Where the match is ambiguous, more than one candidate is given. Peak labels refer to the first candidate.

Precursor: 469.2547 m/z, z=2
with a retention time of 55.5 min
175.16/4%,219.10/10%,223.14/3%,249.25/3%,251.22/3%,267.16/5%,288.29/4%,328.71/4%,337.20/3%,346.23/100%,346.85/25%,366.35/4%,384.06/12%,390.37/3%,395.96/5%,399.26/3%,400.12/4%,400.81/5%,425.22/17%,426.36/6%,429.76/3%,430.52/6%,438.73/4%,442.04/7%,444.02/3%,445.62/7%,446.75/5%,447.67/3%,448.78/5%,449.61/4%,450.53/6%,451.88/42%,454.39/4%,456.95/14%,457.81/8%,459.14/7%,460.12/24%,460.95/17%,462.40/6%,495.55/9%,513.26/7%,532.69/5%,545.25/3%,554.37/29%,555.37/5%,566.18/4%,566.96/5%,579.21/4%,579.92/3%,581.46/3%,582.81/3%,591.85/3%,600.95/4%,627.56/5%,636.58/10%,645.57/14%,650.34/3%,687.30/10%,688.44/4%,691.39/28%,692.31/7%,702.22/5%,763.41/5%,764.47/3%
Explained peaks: 175.16 y(1) +R, 288.29 y(2) +I, 425.22 y(3) +H, 554.37 y(4) +E, 691.39 y(5) +H, 346.23 y(5)++, 384.06 b(3) +FVH, 513.26 b(4) +E, 650.34 b(5) +H, 763.41 b(6) +I, 219.10 a(2), 460.12 precursor-H2O++, 426.36 y(3) 13C, 555.37 y(4) 13C, 692.31 y(5) 13C, 764.47 b(6) 13C
Likeliest peptide: FVHEHIR
Probability correct: 0.99
Chemical formula: C43H64N14O10; Precursor mass error: +2.0 ppm; Matched intensity: 46%; Backbone bonds with an ion: 5 of 6; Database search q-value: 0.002; Residues the ladder does not order: F1-V2

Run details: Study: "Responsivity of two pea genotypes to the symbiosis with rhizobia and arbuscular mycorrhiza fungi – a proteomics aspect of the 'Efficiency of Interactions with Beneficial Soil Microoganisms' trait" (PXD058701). Organism: Lathyrus oleraceus. Roots ground frozen, phenol extraction with methanol/ammonium acetate precipitation, TCEP/iodoacetamide, trypsin digestion, C18 stage-tip cleanup; label-free nanoLC (PepMap C18) DDA on LTQ-Orbitrap XL. The sample: strain: k-8274 (cv. Vendevil, highly responsive); material: root; treatment: Rhizobium leguminosarum bv. viciae RCAM 1026 + arbuscular mycorrhizal fungi; time: 4 weeks growth; medium: non-sterile soil. Digestion protease: trypsin. Note that fragmentation was by CID. Fragment tolerance: 0.5 m/z.